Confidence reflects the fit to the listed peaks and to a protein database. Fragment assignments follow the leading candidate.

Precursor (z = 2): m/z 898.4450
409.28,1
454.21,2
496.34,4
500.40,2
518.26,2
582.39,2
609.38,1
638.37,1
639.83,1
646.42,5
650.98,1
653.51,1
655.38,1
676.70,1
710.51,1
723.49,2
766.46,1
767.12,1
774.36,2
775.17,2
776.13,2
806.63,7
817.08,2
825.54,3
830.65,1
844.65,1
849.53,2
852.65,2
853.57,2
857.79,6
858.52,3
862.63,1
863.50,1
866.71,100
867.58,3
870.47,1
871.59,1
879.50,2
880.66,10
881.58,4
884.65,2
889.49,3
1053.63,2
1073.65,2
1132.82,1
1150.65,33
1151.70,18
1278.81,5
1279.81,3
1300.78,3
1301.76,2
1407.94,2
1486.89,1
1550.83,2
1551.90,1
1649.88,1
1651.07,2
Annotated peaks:
409.28,y_3
496.34,y_4
518.26,b_5
646.42,b_6
723.49,y_6
806.63,y_14++
825.54,b_15++
852.65,y_7
889.49,parent-H2O++
1150.65,y_10
1151.70,y_10 isotope
1278.81,y_11
1279.81,y_11 isotope
1300.78,b_12
1301.76,b_12 isotope
1550.83,b_14
1551.90,b_14 isotope
1649.88,b_15
Candidate: ALGM[Oxidation]EKPSNENISYVK (confidence 0.99)
Mods: oxidation on M4
Formula: C77H126N20O27S
Bond coverage: 9 of 15
Organism: Clostridioides difficile
Measured neutral mass: 1794.875 Da
Residues whose order the peaks leave open: A1-L2, G3-E5, P7-N9, N11-I12

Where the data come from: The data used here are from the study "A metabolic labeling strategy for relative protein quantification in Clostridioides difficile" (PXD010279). Source organism: Clostridioides difficile 630. Cytosolic protein from sonicated cells, 14N sample mixed 1:1 with 15N heavy standard, SDS-PAGE with 10 gel slices, in-gel trypsin digestion, iRT peptides; nanoLC C18 80 min gradient, LTQ Orbitrap Velos Pro, top-20 DDA. Experimental condition: strain: 630Δerm; material: cells; extract: cytosolic protein fraction; medium: brain heart infusion (BHI) complex medium; time: late exponential phase; internal standard: 15N-labelled cells grown on 15N-CDCM. Digestion: trypsin. Instrument: LTQ Orbitrap Velos (fragmentation by CID). Fragment m/z values are accurate only to about 0.5.